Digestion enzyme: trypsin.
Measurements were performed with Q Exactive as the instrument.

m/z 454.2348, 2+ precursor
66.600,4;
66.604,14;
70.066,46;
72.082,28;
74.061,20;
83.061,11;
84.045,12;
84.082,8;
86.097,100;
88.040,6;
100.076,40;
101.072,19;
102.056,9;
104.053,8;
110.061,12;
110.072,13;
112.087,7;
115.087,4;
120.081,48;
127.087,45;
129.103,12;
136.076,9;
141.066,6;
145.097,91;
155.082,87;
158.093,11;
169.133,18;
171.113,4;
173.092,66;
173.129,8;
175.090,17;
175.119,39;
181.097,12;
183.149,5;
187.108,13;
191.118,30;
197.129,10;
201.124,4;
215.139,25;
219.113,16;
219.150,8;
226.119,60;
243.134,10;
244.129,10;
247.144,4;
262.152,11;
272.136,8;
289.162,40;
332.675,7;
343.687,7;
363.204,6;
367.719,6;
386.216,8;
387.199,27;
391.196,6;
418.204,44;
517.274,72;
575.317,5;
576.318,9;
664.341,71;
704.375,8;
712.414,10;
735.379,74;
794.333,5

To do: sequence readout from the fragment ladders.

The neutral mass is 906.455 Da for the 2+ precursor at m/z 454.2348.

We read the y series from the C-terminus, starting from water plus a proton (19.018):
y1 175.119: +156.101 = R
y2 289.162: +114.043 = N
y3 418.204: +129.042 = E
y4 517.274: +99.070 = V
y5 664.341: +147.067 = F
y6 735.379: +71.038 = A
MH+ - last y ion: 172.08 = a gap, perhaps A + T

b ladder (N-terminus first), start = proton (1.007):
b2 173.092: +172.085 = a gap, perhaps A + T
b3 244.129: +71.037 = A
b4 391.196: +147.067 = F

Putting the steps together: [gap 172.085]AFVENR. This is not a full sequence.

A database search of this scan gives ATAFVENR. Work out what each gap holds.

172.085 = AT (calculated 172.085)
Calculated mass 906.456 Da; observed 906.455 Da.

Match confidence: 0.99
What each peak is: 72.08 imm V; 74.06 imm T; 84.05 imm E-H2O; 102.06 imm E; 112.09 imm R-NH3; 120.08 imm F; 145.10 a2; 155.08 b2-H2O; 158.09 y1-NH3; 173.09 b2; 175.12 y1; 191.12 int(AF-CO); 219.11 int(AF); 219.15 int(FV-CO); 226.12 b3-H2O; 244.13 b3; 247.14 int(FV); 272.14 y2-NH3; 289.16 y2; 332.68 y5(2+); 363.20 a4; 391.20 b4; 418.20 y3; 517.27 y4; 664.34 y5; 735.38 y6